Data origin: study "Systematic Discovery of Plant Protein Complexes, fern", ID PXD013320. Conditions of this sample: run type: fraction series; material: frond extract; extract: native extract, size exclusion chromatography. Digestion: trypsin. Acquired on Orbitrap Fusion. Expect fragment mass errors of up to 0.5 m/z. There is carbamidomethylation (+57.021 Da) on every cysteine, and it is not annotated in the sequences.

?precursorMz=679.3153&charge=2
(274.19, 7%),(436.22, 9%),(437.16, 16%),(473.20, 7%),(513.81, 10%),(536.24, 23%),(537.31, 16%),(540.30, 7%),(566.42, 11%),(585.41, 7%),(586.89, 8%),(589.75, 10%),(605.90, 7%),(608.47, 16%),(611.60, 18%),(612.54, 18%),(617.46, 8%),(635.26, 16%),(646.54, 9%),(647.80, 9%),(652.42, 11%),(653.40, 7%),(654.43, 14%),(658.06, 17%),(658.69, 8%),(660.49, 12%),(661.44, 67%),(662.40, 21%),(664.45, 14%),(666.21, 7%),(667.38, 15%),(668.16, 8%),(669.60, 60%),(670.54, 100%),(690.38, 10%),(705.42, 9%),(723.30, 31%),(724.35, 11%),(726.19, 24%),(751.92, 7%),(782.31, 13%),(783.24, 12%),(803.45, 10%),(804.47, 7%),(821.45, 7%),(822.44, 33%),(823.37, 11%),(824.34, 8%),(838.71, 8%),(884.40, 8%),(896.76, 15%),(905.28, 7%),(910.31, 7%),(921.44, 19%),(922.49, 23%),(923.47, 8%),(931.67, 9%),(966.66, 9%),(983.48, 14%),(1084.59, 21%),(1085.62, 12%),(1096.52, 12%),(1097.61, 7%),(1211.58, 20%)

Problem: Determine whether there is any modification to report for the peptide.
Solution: Yes. On the peptide: oxidation on M10.

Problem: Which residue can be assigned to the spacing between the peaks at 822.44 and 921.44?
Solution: A difference of 99.00 is observed; it matches valine (V), residue mass 99.07.

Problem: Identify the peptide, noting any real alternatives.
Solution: {"SWYVVDATNM(ox)R": "99%"}

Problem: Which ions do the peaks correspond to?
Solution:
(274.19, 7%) b2,(436.22, 9%) y3,(437.16, 16%) b3,(473.20, 7%) unassigned,(513.81, 10%) unassigned,(536.24, 23%) b4,(537.31, 16%) y4,(540.30, 7%) unassigned,(566.42, 11%) unassigned,(585.41, 7%) unassigned,(586.89, 8%) unassigned,(589.75, 10%) unassigned,(605.90, 7%) unassigned,(608.47, 16%) unassigned,(611.60, 18%) unassigned,(612.54, 18%) unassigned,(617.46, 8%) b5-H2O,(635.26, 16%) b5,(646.54, 9%) unassigned,(647.80, 9%) unassigned,(652.42, 11%) unassigned,(653.40, 7%) unassigned,(654.43, 14%) unassigned,(658.06, 17%) unassigned,(658.69, 8%) unassigned,(660.49, 12%) unassigned,(661.44, 67%) unassigned,(662.40, 21%) unassigned,(664.45, 14%) unassigned,(666.21, 7%) unassigned,(667.38, 15%) unassigned,(668.16, 8%) unassigned,(669.60, 60%) unassigned,(670.54, 100%) parent-H2O++,(690.38, 10%) unassigned,(705.42, 9%) unassigned,(723.30, 31%) y6,(724.35, 11%) y6 M+1,(726.19, 24%) unassigned,(751.92, 7%) unassigned,(782.31, 13%) unassigned,(783.24, 12%) unassigned,(803.45, 10%) b7-H2O,(804.47, 7%) unassigned,(821.45, 7%) b7,(822.44, 33%) y7,(823.37, 11%) y7 M+1,(824.34, 8%) unassigned,(838.71, 8%) unassigned,(884.40, 8%) unassigned,(896.76, 15%) unassigned,(905.28, 7%) unassigned,(910.31, 7%) unassigned,(921.44, 19%) y8,(922.49, 23%) b8,(923.47, 8%) b8 M+1,(931.67, 9%) unassigned,(966.66, 9%) unassigned,(983.48, 14%) unassigned,(1084.59, 21%) y9,(1085.62, 12%) y9 M+1,(1096.52, 12%) unassigned,(1097.61, 7%) unassigned,(1211.58, 20%) unassigned

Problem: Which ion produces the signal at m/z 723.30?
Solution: The peak at m/z 723.30 is the ion y6, which here means the last 6 residues (DATNMR), charge 1+.

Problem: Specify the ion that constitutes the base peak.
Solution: Peak at m/z 670.54, assigned parent-H2O++: the whole peptide after loss of water.

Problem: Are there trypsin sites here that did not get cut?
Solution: There are none.

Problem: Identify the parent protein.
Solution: Large ribosomal subunit protein uL13c (KP509_14G072800, A0A8T2T961), residues 99 to 109.